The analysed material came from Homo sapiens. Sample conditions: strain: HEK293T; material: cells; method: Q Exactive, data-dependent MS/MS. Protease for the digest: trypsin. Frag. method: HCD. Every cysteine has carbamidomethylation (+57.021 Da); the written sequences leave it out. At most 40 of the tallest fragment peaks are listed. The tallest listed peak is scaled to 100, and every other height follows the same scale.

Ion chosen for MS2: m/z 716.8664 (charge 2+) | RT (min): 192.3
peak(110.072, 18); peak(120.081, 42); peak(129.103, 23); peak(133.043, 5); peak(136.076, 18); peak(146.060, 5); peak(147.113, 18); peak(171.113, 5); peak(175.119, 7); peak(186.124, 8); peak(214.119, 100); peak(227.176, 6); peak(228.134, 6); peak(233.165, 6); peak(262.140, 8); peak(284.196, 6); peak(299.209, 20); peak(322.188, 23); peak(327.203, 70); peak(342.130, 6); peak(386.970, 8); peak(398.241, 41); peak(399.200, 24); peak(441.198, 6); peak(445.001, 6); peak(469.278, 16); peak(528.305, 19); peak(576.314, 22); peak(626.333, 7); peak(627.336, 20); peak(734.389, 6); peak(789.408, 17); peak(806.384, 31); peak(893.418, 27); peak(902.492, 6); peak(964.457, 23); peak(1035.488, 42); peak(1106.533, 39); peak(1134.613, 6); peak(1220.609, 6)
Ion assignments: y1 147.113; y2 262.140; y3 399.200; y6 806.384; y7 893.418; y8 964.457; y9 1035.488; y10 1106.533; b2 214.119; b3 327.203; b4 398.241; b5 469.278; y1-H2O 129.103; a2 186.124; a3 299.209; internal-VLA 284.196; immonium H 110.072; immonium F 120.081; immonium Y 136.076
Peptide candidates:
#1 [Carbamyl]-AVLAAASPYFHDK	very strong, 99%
Mods: carbamylation on the N-terminus
Elemental formula: C66H97N17O19
Monoisotopic mass: 1431.7147 Da
Matched intensity: 74%
Backbone bonds with an ion: 9 of 12
Source protein: Zinc finger and BTB domain-containing protein 9 (ZBTB9, Q96C00)
Species: Homo sapiens
Neutral mass: 1431.718 Da
Residues whose order the peaks leave open: A1-V2, P8-F10